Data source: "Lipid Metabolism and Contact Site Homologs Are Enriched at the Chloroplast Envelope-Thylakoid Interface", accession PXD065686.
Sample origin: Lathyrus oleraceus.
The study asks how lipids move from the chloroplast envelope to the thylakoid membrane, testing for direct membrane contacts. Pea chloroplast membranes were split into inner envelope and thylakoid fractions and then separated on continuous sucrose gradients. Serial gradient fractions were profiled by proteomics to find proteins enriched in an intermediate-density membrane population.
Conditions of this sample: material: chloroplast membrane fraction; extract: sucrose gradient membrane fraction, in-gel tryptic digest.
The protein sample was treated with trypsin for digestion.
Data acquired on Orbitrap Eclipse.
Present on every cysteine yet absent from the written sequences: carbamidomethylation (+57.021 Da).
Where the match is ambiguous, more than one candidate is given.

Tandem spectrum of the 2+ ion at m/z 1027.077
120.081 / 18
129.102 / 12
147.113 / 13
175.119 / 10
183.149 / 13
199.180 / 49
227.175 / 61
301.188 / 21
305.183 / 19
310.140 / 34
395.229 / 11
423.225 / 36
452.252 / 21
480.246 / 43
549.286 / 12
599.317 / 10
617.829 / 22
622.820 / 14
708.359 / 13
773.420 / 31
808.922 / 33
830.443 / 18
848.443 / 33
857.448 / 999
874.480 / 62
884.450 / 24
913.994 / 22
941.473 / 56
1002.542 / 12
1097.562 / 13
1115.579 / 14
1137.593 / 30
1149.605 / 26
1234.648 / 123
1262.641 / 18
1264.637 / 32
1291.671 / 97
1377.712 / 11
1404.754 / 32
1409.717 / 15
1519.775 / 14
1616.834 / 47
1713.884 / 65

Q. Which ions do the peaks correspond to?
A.
  147.113 y1
  305.183 y3
  452.252 y4
  599.317 y5
  884.450 y8
  941.473 y9
  1137.593 y11
  1234.648 y12
  617.829 y12^2+
  1291.671 y13
  1404.754 y14
  1519.775 y15
  1616.834 y16
  808.922 y16^2+
  1713.884 y17
  857.448 y17^2+
  913.994 y18^2+
  227.175 b2
  129.102 y1-H2O
  848.443 y17-H2O^2+
  199.180 a2
  310.140 int(PPD)
  423.225 int(IPPD)
  480.246 int(PPDLG)
  120.081 imm(F)

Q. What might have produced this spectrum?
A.
- IIIPPDLGPPVGPSTFFSAK 0.99

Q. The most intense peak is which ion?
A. m/z 857.448 is assigned as y17^2+, that is, the last 17 residues (PPDLGPPVGPSTFFSAK), charge 2+.